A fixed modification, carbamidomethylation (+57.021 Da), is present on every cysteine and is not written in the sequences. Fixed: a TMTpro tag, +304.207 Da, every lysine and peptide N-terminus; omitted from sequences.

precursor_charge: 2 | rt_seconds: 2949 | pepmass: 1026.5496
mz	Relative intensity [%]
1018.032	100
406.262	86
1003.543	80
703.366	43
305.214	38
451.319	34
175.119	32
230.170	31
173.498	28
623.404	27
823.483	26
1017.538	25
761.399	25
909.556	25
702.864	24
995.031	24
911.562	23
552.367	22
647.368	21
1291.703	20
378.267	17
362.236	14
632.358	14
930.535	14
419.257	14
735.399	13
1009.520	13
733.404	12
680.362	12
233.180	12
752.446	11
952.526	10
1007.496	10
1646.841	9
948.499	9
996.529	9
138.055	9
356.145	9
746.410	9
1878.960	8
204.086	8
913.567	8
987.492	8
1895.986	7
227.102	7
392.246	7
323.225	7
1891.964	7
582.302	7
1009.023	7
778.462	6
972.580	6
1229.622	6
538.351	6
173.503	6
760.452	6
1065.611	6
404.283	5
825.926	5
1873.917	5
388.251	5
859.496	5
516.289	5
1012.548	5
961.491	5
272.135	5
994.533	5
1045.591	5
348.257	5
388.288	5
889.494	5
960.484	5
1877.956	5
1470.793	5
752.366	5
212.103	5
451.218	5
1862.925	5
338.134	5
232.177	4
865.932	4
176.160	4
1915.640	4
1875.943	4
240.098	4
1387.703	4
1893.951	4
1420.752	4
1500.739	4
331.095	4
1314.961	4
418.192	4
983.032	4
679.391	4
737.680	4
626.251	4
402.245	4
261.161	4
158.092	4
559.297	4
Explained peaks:
y1 +K	451.319
y2 +T	552.367
y3 +A	623.404
y4 +E	752.446
y5 +A	823.483
y6 +E	952.526
y7 +L	1065.611
y9 +PE	1291.703
y10 +E	1420.752
y12 +PE	1646.841
b1 +T	406.262
b3 +PE	632.358
b4 +E	761.399
b6 +PE	987.492
b8 +LE	1229.622
b11 +AEA	1500.739
a1	378.267
a4	733.404
parent-H2O(2+)	1017.538
parent-NH3(2+)	1018.032
PEE-H2O internal	338.134
PEE internal	356.145
whole tag	305.214
Proposed sequence: TPEEPELEAEATK
Assignment confidence: high
Mods: only the fixed ones; Theoretical neutral mass: 2051.0920 Da; Mass error: -3.6 ppm; Intensity explained: 41%; Cleavages seen: 10 of 12; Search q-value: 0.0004

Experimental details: Species of origin: Rattus norvegicus. Experimental condition: material: whole brain. The protease used was trypsin. MS/MS on Orbitrap Fusion, fragmentation by HCD.